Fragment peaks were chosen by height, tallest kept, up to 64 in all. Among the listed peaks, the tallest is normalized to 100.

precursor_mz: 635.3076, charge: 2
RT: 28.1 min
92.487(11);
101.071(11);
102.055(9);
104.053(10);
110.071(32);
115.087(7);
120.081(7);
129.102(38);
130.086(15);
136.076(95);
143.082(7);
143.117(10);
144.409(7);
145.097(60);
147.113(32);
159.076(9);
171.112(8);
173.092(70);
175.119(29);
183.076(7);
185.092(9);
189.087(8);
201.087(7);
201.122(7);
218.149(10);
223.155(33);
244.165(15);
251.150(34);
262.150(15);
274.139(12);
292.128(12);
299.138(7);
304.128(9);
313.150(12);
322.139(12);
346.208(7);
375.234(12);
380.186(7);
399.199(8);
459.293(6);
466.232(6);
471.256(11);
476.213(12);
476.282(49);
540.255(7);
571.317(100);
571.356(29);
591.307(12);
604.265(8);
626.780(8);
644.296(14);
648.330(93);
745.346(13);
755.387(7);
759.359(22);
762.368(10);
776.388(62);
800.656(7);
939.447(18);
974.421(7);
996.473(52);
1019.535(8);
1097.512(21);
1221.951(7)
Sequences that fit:
1. TATGYQGN[Deamidated]TLSR: 99%
Mods: deamidation on N8
Chemical formula: C52H84N16O21
Calculated mass: 1268.5997 Da
Precursor mass error: +0.7 ppm
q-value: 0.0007
Protein match: Anamorsin (CIAPIN1, A0A671WKT7)
Residues: 143-154
Protein's organism: Sparus aurata
Order taken from the database: T1-A2
Assigned peaks: immonium Y 136.076, y_6 648.330, b_2 173.092, y_7 776.388, a_2 145.097, y_9 996.473, y_4 476.282, y_1 175.119, y_7-NH3 759.359, y_10 1097.512, y_8 939.447, y_2 262.150, b_4-H2O 313.150, b_3 274.139, internal TGY 322.139, y_3 375.234, y_5 591.307, internal YQ 292.128, b_5-H2O 476.213, immonium Q 101.071, internal TG 159.076, internal TGY-H2O 304.128, b_6-H2O 604.265, y_10-H2O^2 540.255, y_7-NH3^2 380.186, internal LS 201.122

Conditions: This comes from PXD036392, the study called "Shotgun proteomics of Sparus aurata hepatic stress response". The sample under study is from Sparus aurata. Sample conditions: material: liver; trial: overcrowding; time: 54 days. The protease here was trypsin. The measurements were made on Q Exactive.